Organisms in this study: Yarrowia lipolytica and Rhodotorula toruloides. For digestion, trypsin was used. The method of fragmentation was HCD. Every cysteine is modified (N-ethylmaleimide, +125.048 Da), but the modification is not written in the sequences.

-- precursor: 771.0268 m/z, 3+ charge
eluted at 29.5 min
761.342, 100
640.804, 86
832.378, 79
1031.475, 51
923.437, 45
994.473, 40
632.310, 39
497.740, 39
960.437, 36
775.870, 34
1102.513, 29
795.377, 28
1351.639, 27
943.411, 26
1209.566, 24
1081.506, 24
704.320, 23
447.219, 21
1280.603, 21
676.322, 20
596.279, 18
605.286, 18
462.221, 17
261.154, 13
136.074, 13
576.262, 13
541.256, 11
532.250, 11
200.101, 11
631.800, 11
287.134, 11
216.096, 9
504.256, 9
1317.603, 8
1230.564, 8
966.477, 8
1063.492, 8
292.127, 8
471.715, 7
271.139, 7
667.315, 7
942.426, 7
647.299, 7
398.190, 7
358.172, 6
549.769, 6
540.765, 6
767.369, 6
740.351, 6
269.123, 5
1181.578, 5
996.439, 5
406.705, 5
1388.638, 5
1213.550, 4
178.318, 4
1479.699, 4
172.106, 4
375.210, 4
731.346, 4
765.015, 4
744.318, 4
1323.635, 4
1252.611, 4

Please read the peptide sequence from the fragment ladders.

With m/z 771.0268 and charge 3+, the precursor has a neutral mass of 2310.059 Da.

The y series goes from the C-terminus, and its starting value is water plus a proton (19.018):
y2 261.154: +242.136 = a gap that could be E + L/I, or K + N
y? 447.219: +186.065 = a gap that could be W, or A + D, or E + G
y? 576.262: +129.043 = E
y? 647.299: +71.037 = A
y? 704.320: +57.021 = G
y? 761.342: +57.022 = G
y? 832.378: +71.036 = A
y? 960.437: +128.059 = Q
y? 1031.475: +71.038 = A
y? 1102.513: +71.038 = A
y? 1230.564: +128.051 = Q
y? 1317.603: +87.039 = S
y? 1388.638: +71.035 = A
Step from the last y ion to MH+: 922.43 = residues not identified by this step

b ladder as read from the N-terminus, with a proton (1.007) as the base:
b? 375.210: +374.203 = residues not identified by this step
b? 504.256: +129.046 = E
b? 632.310: +128.054 = Q
b? 795.377: +163.067 = Y
b? 923.437: +128.060 = Q
b? 994.473: +71.036 = A
b? 1081.506: +87.033 = S
b? 1209.566: +128.060 = Q
b? 1280.603: +71.037 = A
b? 1351.639: +71.036 = A
b? 1479.699: +128.060 = Q

Partial sequence: <374.203>EQYQASQAAQAGGAE<186.065><242.136>.

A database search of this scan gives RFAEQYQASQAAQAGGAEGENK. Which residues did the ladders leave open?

The gap of 374.203 is RFA, calculated 374.207.
The gap of 186.065 is GE, calculated 186.064.
The gap of 242.136 is NK, calculated 242.138.
Peptide mass: 2310.063 Da (calculated).

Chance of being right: 0.99
Explained peaks: 261.154 = y2; 447.219 = y4; 576.262 = y5; 647.299 = y6; 704.320 = y7; 761.342 = y8; 832.378 = y9; 960.437 = y10; 1031.475 = y11; 1102.513 = y12; 1230.564 = y13; 1317.603 = y14; 1388.638 = y15; 375.210 = b3; 504.256 = b4; 632.310 = b5; 795.377 = b6; 398.190 = b6^2+; 923.437 = b7; 462.221 = b7^2+; 994.473 = b8; 497.740 = b8^2+; 1081.506 = b9; 541.256 = b9^2+; 1209.566 = b10; 605.286 = b10^2+; 1280.603 = b11; 640.804 = b11^2+; 1351.639 = b12; 676.322 = b12^2+; 1479.699 = b13; 740.351 = b13^2+; 775.870 = b14^2+; 744.318 = y8-NH3; 942.426 = y10-H2O; 943.411 = y10-NH3; 471.715 = y10-H2O^2+; 1213.550 = y13-NH3; 1063.492 = b9-H2O; 532.250 = b9-H2O^2+; 596.279 = b10-H2O^2+; 631.800 = b11-H2O^2+; 667.315 = b12-H2O^2+; 731.346 = b13-H2O^2+; 966.477 = a8; 1252.611 = a11; 1323.635 = a12; 172.106 = internal QA-CO; 200.101 = internal QA; 216.096 = internal SQ; 269.123 = internal QAS-H2O; 271.139 = internal QAA; 287.134 = internal QAS; 292.127 = internal QY; 358.172 = internal ASQA; 136.074 = immonium Y